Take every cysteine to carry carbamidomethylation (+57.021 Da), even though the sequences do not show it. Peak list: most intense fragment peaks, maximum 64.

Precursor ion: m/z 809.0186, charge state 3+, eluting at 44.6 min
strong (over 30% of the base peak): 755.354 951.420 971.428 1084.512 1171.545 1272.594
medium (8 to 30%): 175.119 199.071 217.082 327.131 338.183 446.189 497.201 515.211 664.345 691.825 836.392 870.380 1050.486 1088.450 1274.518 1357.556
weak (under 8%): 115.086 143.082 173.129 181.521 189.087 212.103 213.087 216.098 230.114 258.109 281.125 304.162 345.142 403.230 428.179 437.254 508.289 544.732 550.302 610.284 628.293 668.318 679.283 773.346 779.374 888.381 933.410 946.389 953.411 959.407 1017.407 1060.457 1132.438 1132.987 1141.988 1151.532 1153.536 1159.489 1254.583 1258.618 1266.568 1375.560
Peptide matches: {"AADEETRGEEADTVDGDNFVER": "near certain, 99%"}
Elemental formula: C97H149N29O44
Monoisotopic mass: 2424.0313 Da
Precursor error: +1.1 ppm
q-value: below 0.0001
Protein match: Transmembrane protein (TGME49_293320, S8GVI5)
Protein positions: 387-408
Observed mass: 2424.034 Da
Ion assignments: 115.09 a2, 143.08 b2, 175.12 y1, 230.11 a3, 258.11 b3, 304.16 y2, 403.23 y3, 544.73 b10²⁺, 550.30 y4, 664.35 y5, 679.28 b13-H2O²⁺, 773.35 b7, 779.37 y6, 836.39 y7, 933.41 y8-H2O, 951.42 y8, 959.41 b9, 1050.49 y9, 1060.46 a10, 1088.45 b10, 1132.99 y20-H2O²⁺, 1141.99 y20²⁺, 1151.53 y10, 1159.49 b11, 1266.57 y11, 1274.52 b12, 1357.56 b13-H2O, 1375.56 b13

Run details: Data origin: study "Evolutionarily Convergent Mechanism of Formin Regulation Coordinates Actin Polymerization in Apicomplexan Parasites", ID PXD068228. Species of origin: Toxoplasma gondii ME49. Recorded for this sample: strain: ME49; extract: in-gel tryptic digest. enzyme=trypsin. MS/MS acquired on Orbitrap Eclipse.